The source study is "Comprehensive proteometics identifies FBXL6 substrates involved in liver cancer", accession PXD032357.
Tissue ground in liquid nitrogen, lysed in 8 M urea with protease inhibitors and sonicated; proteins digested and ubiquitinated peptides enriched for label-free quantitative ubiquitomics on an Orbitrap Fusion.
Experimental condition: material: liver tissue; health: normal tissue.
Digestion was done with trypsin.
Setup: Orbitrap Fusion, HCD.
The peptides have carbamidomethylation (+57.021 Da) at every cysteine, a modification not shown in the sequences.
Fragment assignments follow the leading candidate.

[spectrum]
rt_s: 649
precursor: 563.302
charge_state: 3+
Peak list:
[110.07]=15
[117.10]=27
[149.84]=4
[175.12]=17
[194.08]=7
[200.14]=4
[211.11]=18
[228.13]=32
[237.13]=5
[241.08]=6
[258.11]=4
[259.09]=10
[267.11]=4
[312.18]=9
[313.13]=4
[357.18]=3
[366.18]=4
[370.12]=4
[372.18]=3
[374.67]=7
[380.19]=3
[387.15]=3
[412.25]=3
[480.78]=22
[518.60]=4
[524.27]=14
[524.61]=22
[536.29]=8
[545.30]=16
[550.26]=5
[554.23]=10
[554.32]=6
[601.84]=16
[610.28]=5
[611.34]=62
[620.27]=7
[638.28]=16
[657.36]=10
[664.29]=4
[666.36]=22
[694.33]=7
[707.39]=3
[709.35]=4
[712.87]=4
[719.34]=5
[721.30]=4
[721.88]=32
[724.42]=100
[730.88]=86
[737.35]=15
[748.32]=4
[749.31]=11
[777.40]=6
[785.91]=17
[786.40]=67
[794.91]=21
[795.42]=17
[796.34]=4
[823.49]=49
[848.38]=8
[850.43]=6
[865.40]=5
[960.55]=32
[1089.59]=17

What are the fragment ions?
imm(H) = 110.07, y1 = 175.12, a2 = 200.14, b2-NH3 = 211.11, b2 = 228.13, int(HV) = 237.13, int(EE-H2O) = 241.08, int(QE) = 258.11, int(EE) = 259.09, int(EH) = 267.11, y2 = 312.18, b3 = 357.18, int(EHV) = 366.18, int(EEI) = 372.18, int(IEH) = 380.19, int(QEE) = 387.15, y6^2 = 412.25, y7^2 = 480.78, y8-H2O^2 = 536.29, y8^2 = 545.30, y3 = 554.32, y9^2 = 601.84, y4 = 611.34, y10-H2O^2 = 657.36, y10^2 = 666.36, y11-H2O^2 = 721.88, y5 = 724.42, y11^2 = 730.88, y12-H2O^2 = 785.91, y12-NH3^2 = 786.40, y12^2 = 794.91, y6 = 823.49, b7-NH3 = 848.38, b7 = 865.40, y7 = 960.55, y8 = 1089.59

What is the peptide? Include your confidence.
VQEEIEHVIGK[+114.0429]HR (0.99)

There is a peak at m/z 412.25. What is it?
You are looking at y6^2 at m/z 412.25, which corresponds to the last 6 residues (VIGKHR), charge 2+.

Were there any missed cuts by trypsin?
Zero.

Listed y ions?
y1, y2, y3, y4, y5, y6, y7, y8, y9, y10, y11 and y12.